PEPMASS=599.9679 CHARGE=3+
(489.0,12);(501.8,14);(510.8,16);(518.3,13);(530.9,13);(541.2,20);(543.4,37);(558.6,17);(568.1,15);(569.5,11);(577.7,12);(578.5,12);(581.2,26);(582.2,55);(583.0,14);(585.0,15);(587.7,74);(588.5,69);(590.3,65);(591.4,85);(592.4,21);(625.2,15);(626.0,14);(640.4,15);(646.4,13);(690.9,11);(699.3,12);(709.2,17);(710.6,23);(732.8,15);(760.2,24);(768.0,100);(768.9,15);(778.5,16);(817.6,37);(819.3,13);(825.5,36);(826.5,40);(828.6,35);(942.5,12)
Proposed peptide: AATSATLTASYNDLDGVK
Estimated confidence: high
Mods: none | Precursor error: +1.5 ppm | Share of listed intensity explained: 27% | Bonds covered: 6 of 17 | Protein: glutamate-1-semialdehyde 2,1-aminomutase (KP509_01G045800, A0A8T2VKA4) | Location: 238-255
Assigned peaks:
(489.0,12) unassigned;(501.8,14) unassigned;(510.8,16) unassigned;(518.3,13) unassigned;(530.9,13) unassigned;(541.2,20) y10^2+;(543.4,37) unassigned;(558.6,17) unassigned;(568.1,15) unassigned;(569.5,11) unassigned;(577.7,12) unassigned;(578.5,12) unassigned;(581.2,26) unassigned;(582.2,55) unassigned;(583.0,14) unassigned;(585.0,15) unassigned;(587.7,74) unassigned;(588.5,69) unassigned;(590.3,65) unassigned;(591.4,85) unassigned;(592.4,21) unassigned;(625.2,15) unassigned;(626.0,14) unassigned;(640.4,15) unassigned;(646.4,13) y6;(690.9,11) b14^2+;(699.3,12) b8-H2O or y13^2+;(709.2,17) unassigned;(710.6,23) unassigned;(732.8,15) unassigned;(760.2,24) y7;(768.0,100) b16-H2O^2+;(768.9,15) unassigned;(778.5,16) unassigned;(817.6,37) b17-H2O^2+;(819.3,13) unassigned;(825.5,36) unassigned;(826.5,40) b17^2+;(828.6,35) y16^2+;(942.5,12) unassigned

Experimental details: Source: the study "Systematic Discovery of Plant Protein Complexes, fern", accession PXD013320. Material from Ceratopteris richardii was analysed. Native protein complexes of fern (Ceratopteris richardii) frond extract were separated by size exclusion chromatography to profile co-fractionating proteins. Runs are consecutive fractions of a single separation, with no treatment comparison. Sample details: run type: fraction series; material: frond extract; extract: native extract, size exclusion chromatography. Protease used: trypsin. Data were collected on Orbitrap Fusion. Expect fragment mass errors of up to 0.5 m/z.